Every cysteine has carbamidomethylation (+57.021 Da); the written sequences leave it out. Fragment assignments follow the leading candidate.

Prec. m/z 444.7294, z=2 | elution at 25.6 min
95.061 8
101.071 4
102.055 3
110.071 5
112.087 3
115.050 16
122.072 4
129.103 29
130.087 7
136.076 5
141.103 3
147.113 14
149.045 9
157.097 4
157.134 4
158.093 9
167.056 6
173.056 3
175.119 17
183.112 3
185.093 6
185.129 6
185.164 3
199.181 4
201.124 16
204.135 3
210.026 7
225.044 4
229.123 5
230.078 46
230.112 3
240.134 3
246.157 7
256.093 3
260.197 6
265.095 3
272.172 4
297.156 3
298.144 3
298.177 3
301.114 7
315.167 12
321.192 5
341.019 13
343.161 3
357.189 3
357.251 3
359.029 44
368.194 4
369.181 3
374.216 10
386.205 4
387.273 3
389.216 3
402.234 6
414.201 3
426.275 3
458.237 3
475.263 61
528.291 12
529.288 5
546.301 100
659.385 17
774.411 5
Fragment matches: 175.119 = y1 | 246.157 = y2 | 374.216 = y3 | 475.263 = y4 | 546.301 = y5 | 659.385 = y6 | 774.411 = y7 | 115.050 = b2 | 230.078 = b3 | 343.161 = b4 | 414.201 = b5 | 158.093 = y1-NH3 | 357.189 = y3-NH3 | 458.237 = y4-NH3 | 528.291 = y5-H2O | 321.192 = y6-H2O++ | 315.167 = a4 | 386.205 = a5 | 157.134 = int LA-CO | 173.056 = int GD | 185.129 = int LA | 230.112 = int TQ | 101.071 = imm Q | 112.087 = imm R-NH3
Candidate peptides: {"GGDLATQAR": "confident"}
Chemical formula: C35H61N13O14
Mass error: -2.1 ppm
Observed mass: 887.444 Da
Residues the ladder does not order: none

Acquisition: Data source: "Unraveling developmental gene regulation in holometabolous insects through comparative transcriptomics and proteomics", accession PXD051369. Species sampled: Bombyx mori. For digestion, trypsin was used. For these measurements the instrument was Orbitrap Exploris 480 and fragmentation was done by HCD.